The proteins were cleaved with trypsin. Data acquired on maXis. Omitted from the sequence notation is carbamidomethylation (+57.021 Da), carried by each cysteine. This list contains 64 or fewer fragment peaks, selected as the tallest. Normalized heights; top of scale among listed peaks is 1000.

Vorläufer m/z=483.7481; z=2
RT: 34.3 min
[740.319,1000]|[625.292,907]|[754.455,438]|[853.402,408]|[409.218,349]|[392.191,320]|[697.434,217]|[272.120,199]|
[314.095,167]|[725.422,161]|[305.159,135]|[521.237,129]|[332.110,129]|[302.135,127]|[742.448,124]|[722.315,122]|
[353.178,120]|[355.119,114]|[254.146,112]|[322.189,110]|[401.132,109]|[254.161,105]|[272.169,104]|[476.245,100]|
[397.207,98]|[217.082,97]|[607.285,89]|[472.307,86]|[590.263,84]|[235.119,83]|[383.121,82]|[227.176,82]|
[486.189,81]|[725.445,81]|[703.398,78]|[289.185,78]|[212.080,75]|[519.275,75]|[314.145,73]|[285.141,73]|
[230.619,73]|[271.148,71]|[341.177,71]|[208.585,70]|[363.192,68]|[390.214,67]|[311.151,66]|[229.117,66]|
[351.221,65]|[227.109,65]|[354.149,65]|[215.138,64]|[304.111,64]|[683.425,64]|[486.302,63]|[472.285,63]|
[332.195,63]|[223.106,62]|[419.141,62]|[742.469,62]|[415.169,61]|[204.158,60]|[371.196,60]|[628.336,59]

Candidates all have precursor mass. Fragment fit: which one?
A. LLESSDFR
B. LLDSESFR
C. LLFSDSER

Pick B, LLDSESFR. The counts of b and y ions that match are 4 for A, 6 for B and 3 for C.

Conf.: 0.99
Fragment assignments:
  217.082 internal SE
  227.176 b2
  229.117 internal LD
  304.111 internal SES
  305.159 y2-17
  314.095 internal DSE-18
  322.189 y2
  332.110 internal DSE
  392.191 y3-17
  409.218 y3
  419.141 internal DSES
  521.237 y4-17
  607.285 y5-18
  625.292 y5
  722.315 y6-18
  740.319 y6
  853.402 y7